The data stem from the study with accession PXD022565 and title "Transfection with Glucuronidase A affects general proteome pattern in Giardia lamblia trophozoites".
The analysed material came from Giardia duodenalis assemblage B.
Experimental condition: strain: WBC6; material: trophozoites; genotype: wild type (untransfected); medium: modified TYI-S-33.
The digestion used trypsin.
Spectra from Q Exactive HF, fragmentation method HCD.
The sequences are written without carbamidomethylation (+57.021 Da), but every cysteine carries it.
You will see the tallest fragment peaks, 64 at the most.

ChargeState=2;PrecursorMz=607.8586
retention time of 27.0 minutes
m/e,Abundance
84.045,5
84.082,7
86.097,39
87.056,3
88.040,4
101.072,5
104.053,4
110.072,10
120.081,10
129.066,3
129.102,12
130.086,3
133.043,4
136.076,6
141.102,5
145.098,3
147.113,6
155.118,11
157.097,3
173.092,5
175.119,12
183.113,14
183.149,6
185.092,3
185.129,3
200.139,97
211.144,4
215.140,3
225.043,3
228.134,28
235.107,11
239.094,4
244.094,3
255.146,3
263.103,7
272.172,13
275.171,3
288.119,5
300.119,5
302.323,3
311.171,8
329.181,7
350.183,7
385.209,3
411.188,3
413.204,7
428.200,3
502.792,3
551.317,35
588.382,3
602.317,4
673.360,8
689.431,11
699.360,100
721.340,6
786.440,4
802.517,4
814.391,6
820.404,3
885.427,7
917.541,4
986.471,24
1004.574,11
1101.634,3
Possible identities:
#1 IPSDITATIKR [0.99]
Elemental formula: C53H95N15O17 | Matched intensity: 25% | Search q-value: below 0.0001 | Observed mass: 1213.703 Da | Order not shown by the fragments: A7-K10
Fragment annotation:
| m/z | ion |
|---|---|
| 84.08 | immonium K-NH3 |
| 86.10 | immonium L/I |
| 88.04 | immonium D |
| 175.12 | y1+ |
| 183.15 | a2+ |
| 211.14 | b2+ |
| 300.12 | int(PSD) |
| 385.21 | a4+ |
| 413.20 | b4+ |
| 502.79 | y9++ |
| 551.32 | y10++ |
| 588.38 | y5+ |
| 689.43 | y6+ |
| 802.52 | y7+ |
| 917.54 | y8+ |
| 1004.57 | y9+ |
| 1101.63 | y10+ |
Another precursor seems to contribute: NITADPGCIPR/2 at m/z 607.30, with b2+ 228.13, y2+ 272.17, b3+ 329.18, y6+ 699.36, y7+ 814.39, y8+ 885.43, y9+ 986.47